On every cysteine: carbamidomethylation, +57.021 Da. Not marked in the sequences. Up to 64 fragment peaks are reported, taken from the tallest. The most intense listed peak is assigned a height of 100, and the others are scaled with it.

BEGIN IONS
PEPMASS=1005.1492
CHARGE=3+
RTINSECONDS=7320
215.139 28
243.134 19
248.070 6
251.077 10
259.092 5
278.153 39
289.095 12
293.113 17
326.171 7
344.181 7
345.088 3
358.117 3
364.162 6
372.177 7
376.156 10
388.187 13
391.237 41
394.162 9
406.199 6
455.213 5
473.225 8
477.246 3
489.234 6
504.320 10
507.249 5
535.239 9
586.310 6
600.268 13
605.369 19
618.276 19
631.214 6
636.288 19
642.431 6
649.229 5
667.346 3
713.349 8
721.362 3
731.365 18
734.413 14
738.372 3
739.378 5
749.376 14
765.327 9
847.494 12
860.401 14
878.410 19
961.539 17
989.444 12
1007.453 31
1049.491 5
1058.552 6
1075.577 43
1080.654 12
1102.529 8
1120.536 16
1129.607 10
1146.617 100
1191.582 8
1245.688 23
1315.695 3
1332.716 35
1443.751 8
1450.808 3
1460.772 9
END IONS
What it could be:
1. EIYETLEEIADSCQSVANNLETIIMK - almost certain, 99%
PTMs: only the fixed ones
Molecular formula: C128H209N31O48S2
Precursor mass error: -1.7 ppm
Intensity explained: 83%
Bonds covered: 21 of 25
Organism: Bacillus subtilis
Observed mass: 3012.426 Da
Order taken from the database: E1-I2, D11-C13, M25-K26
Peaks accounted for:
* 215.139 = a2
* 243.134 = b2
* 248.070 = internal SC
* 259.092 = internal EE
* 278.153 = y2
* 289.095 = internal CQ
* 293.113 = internal YE
* 326.171 = internal ETL-H2O
* 344.181 = internal ETL
* 372.177 = internal LEE
* 388.187 = b3-H2O
* 391.237 = y3
* 394.162 = internal YET
* 406.199 = b3
* 473.225 = internal ETLE
* 504.320 = y4
* 535.239 = b4
* 605.369 = y5
* 618.276 = b5-H2O
* 636.288 = b5
* 731.365 = b6-H2O
* 734.413 = y6
* 749.376 = b6
* 847.494 = y7
* 860.401 = b7-H2O
* 878.410 = b7
* 961.539 = y8
* 989.444 = b8-H2O
* 1007.453 = b8
* 1058.552 = y9-NH3
* 1075.577 = y9
* 1102.529 = b9-H2O
* 1120.536 = b9
* 1146.617 = y10
* 1191.582 = b10
* 1245.688 = y11
* 1315.695 = y12-NH3
* 1332.716 = y12
* 1443.751 = y13-NH3
* 1460.772 = y13

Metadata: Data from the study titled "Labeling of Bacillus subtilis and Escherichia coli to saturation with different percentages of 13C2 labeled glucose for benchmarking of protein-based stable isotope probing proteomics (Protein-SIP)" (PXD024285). Organisms in this study: Escherichia coli and Bacillus subtilis subsp. subtilis 6051-HGW. Cell pellets lysed in SDS/DTT buffer at 95 °C, FASP tryptic digestion; 400-800 ng peptides on C18 precolumn and 50 cm PepMap C18 column, 140 min gradient, Q Exactive Plus, MS1 resolution 70,000, data-dependent MS/MS. Proteins were subjected to digestion with trypsin. Fragmentation by HCD; spectra measured on Q Exactive Plus.